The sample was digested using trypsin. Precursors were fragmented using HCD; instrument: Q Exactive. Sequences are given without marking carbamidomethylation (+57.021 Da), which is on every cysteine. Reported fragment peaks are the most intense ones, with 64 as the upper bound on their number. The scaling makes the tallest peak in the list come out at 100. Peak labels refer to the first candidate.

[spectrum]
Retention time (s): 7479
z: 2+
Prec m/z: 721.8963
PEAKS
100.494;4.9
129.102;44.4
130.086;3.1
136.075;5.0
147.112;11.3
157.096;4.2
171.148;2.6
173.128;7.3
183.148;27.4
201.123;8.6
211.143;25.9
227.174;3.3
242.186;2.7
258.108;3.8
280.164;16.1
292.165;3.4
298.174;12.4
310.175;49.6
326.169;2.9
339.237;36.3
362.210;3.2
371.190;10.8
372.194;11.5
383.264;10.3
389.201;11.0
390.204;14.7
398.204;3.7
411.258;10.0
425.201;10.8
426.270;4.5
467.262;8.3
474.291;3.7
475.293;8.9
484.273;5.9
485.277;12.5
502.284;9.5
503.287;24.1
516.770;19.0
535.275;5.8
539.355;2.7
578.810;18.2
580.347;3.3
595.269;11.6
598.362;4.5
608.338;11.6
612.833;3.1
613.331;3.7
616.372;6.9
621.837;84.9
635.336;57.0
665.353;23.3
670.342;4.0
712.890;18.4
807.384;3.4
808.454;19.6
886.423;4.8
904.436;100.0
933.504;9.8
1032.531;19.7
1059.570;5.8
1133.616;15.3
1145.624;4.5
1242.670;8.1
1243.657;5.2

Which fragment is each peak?
129.102	y1-H2O
130.086	y1-NH3
136.075	immonium Y
147.112	y1
173.128	a2
183.148	int PI-CO
201.123	b2
211.143	int PI
242.186	int IK
280.164	b3-H2O
292.165	y2-H2O
298.174	b3
310.175	y2
326.169	int DPI
339.237	int PIK
383.264	a4
398.204	int KPGD
411.258	b4
425.201	y3
426.270	int SPIK
516.770	y9(2+)
539.355	b5
595.269	int PGDPID
608.338	int PIKPGD
612.833	y11-H2O(2+)
613.331	y11-H2O(2+) iso1
621.837	y11(2+)
635.336	y5
665.353	y12(2+)
712.890	precursor-H2O(2+)
807.384	y7
808.454	b8
886.423	y8-H2O
904.436	y8
1032.531	y9
1133.616	b11
1145.624	y10
1242.670	y11

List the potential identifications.
LSPIKPGDPIDYK
Chance of being right: 99%